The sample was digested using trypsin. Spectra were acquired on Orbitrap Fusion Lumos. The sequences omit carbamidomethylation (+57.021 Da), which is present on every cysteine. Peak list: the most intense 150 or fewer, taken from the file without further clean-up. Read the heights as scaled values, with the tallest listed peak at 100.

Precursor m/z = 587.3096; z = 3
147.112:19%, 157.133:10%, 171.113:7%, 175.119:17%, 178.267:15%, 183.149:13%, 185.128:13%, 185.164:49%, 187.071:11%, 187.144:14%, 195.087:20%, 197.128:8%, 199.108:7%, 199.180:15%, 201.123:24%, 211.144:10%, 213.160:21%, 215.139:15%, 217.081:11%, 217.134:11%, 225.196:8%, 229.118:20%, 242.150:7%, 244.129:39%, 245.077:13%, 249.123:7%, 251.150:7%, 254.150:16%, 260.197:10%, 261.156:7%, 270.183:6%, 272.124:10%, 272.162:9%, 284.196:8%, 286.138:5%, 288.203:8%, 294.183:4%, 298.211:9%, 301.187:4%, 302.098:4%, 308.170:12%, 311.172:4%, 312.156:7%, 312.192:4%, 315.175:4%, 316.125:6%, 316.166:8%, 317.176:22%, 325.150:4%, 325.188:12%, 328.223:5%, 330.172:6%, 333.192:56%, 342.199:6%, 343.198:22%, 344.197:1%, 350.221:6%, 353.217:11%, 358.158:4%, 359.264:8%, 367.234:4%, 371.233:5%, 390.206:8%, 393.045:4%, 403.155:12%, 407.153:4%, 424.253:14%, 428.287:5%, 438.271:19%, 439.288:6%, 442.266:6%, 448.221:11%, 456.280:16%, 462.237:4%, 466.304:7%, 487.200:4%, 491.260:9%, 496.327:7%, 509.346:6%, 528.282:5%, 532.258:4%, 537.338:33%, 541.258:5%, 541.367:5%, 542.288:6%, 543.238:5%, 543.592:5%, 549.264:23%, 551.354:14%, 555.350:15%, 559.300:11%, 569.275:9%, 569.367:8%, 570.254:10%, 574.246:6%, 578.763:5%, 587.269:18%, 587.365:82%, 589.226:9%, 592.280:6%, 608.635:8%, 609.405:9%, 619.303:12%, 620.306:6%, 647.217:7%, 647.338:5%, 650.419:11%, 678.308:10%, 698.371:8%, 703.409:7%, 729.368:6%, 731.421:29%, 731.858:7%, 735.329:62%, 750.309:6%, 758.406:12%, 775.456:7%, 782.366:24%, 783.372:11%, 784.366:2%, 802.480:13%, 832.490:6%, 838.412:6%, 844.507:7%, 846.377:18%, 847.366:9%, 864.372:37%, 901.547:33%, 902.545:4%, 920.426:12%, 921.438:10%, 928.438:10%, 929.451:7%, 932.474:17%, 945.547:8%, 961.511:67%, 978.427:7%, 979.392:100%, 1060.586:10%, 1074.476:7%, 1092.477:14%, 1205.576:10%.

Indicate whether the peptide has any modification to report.
No modifications to list.

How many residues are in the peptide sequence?
16 residues.

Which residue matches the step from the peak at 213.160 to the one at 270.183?
Delta = 57.023; match: glycine (G) (residue mass 57.021).

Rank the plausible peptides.
VLGTIALIDEGETDWK
Match confidence: very likely, 90%
Alternative assignments: ILGSIALIDEGETDWK [long shot, 5%]
More than one peptide fits the precursor and some of the fragments.

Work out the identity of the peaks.
147.112,y1
185.164,a2
213.160,b2
254.150,int LGT-H2O
270.183,b3
272.162,int LGT
298.211,int IAL
302.098,int DEG
316.166,y2-NH3
333.192,y2
342.199,int LID
343.198,int GTIA
353.217,b4-H2O
358.158,int IDE
448.221,y3
466.304,b5-H2O
537.338,b6-H2O
549.264,y4
555.350,b6
650.419,b7-H2O
678.308,y5
735.329,y6
864.372,y7
979.392,y8
1074.476,y9-H2O
1092.477,y9
1205.576,y10

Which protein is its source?
Inorganic pyrophosphatase (g.23626, A0A1B6EPR7, Cuerna arida), residues 174 to 189.

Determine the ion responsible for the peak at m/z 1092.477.
The ion y9 accounts for m/z 1092.477: the last 9 residues (IDEGETDWK), charge 1+.

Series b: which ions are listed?
b2, b3 and b6.

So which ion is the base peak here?
m/z 979.392 is due to y8, that is, the last 8 residues (DEGETDWK), charge 1+.